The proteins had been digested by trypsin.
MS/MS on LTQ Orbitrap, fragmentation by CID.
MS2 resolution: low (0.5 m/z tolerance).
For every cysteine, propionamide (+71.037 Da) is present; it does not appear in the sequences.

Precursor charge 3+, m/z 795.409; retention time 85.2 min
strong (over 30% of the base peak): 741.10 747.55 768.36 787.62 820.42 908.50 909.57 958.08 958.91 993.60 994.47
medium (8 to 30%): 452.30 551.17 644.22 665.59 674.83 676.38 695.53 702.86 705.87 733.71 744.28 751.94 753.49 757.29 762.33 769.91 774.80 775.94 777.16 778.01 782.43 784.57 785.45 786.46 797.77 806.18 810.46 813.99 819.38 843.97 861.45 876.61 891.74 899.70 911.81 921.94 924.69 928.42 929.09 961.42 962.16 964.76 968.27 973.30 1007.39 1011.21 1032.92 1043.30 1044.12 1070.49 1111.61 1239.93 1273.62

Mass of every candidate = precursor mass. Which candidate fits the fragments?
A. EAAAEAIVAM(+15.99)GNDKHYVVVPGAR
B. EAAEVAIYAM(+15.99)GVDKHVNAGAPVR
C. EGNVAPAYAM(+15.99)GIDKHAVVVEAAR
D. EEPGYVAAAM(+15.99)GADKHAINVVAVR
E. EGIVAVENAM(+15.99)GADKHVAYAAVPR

Option: E; peptide: EGIVAVENAM(+15.99)GADKHVAYAAVPR.

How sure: secure, 99%
Matched peaks:
| m/z | ion |
|---|---|
| 676.38 | y6 |
| 747.55 | y7 |
| 1111.61 | y10 |
| 843.97 | y16^2 |
| 908.50 | y17^2 |
| 958.08 | y18^2 |
| 993.60 | y19^2 |
| 1043.30 | y20^2 |
| 1273.62 | b13 |
| 769.91 | b15^2 |
| 819.38 | b16^2 |
| 452.30 | b5-H2O or y13^3 |